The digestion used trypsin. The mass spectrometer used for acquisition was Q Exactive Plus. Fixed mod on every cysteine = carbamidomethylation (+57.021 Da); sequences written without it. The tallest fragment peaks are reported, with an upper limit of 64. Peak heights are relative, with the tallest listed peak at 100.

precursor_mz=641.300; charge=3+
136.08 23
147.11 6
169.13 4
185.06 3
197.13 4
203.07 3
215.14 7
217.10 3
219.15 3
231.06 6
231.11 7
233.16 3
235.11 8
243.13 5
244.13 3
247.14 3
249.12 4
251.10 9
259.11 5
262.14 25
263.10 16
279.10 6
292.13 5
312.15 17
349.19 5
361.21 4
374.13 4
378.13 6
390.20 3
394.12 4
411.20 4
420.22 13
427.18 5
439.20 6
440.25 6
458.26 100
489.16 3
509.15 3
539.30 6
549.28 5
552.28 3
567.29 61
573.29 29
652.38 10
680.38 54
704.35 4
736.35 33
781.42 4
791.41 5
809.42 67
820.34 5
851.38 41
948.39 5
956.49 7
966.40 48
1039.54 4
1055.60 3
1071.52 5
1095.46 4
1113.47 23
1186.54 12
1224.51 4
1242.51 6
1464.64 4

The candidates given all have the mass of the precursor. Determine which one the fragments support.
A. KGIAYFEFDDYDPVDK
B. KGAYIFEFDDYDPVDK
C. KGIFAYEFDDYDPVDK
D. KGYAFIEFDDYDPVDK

D: KGYAFIEFDDYDPVDK.

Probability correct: 99%
Assignments:
147.11,y1
262.14,y2
361.21,y3
458.26,y4
573.29,y5
736.35,y6
851.38,y7
966.40,y8
1113.47,y9
1242.51,y10
349.19,b3
420.22,b4
567.29,b5
680.38,b6
809.42,b7
956.49,b8
1071.52,b9
1186.54,b10
1464.64,b12
244.13,y2-H2O
440.25,y4-H2O
948.39,y8-H2O
1095.46,y9-H2O
1224.51,y10-H2O
549.28,b5-H2O
791.41,b7-H2O
539.30,a5
652.38,a6
781.42,a7
169.13,PV-CO internal
197.13,PV internal
203.07,DD-CO internal
215.14,IE-CO internal
231.06,DD internal
235.11,YA internal
243.13,IE internal
251.10,DY-CO internal
263.10,FD internal
279.10,DY internal
292.13,GYA internal
312.15,DPV internal
378.13,FDD internal
390.20,FIE internal
394.12,DDY internal
427.18,DPVD internal
439.20,GYAF internal
509.15,DDYD internal
136.08,immonium Y